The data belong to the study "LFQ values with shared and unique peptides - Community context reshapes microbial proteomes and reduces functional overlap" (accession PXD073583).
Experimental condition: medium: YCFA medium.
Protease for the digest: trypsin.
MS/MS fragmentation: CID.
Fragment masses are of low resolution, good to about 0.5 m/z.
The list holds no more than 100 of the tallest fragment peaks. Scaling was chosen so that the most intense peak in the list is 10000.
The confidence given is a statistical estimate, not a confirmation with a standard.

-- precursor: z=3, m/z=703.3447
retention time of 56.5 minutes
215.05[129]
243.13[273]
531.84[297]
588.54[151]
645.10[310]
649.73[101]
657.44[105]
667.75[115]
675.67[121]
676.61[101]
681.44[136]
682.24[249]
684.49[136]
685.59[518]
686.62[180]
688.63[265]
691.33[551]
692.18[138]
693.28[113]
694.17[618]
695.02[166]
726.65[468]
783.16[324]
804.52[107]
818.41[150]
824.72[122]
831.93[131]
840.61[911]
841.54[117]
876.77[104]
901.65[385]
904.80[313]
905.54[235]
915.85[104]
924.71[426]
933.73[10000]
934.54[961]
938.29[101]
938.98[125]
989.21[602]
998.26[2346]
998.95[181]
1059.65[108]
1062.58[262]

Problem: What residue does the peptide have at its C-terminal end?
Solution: Lysine [K].

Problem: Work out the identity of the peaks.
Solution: 531.84 is y10^2+, 645.10 is y12^2+, 688.63 is y6, 726.65 is y13^2+, 783.16 is y14^2+, 840.61 is y15^2+, 904.80 is y8, 924.71 is y17-H2O^2+, 933.73 is b8 or y17^2+, 989.21 is y18-H2O^2+, 998.26 is y18^2+, 1062.58 is y10

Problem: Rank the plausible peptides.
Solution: IEGEDLYLIGTSEHSM[+15.9949]IGK (secure)

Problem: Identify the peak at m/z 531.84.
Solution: The ion y10^2+ accounts for m/z 531.84: the last 10 residues (GTSEHSMIGK), charge 2+.

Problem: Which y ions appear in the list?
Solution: y6, y8, y10, y12, y13, y14, y15 and y18.

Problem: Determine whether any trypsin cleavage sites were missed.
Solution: None.